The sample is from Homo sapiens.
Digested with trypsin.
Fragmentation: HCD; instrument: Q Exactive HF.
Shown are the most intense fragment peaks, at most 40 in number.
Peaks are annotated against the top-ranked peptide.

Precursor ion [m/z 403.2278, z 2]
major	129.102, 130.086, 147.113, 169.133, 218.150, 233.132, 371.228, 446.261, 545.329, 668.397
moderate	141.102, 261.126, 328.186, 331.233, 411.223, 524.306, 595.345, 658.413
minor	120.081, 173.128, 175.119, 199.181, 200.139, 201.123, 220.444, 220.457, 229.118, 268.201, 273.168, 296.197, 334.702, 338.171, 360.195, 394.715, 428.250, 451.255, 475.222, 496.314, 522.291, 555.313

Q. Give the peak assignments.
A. 371.23: precursor-CH4SO 2+; 147.11: y1; 545.33: y5; 233.13: a2; 129.10: y1-H2O; 130.09: y1-NH3; 218.15: y2; 446.26: y4; 331.23: y3; 411.22: b4-CH4SO; 658.41: y6; 328.19: int(LVD); 524.31: b5-CH4SO; 595.35: b6-CH4SO; 261.13: b2; 201.12: y2-NH3; 360.20: b3; 428.25: y4-H2O; 200.14: y2-H2O; 229.12: int(DL); 296.20: b3-CH4SO; 475.22: b4; 394.72: precursor-NH3 2+; 273.17: y5 2+

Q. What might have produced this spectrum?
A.
1. M[+15.9949]LVDLAK (prob. 99%)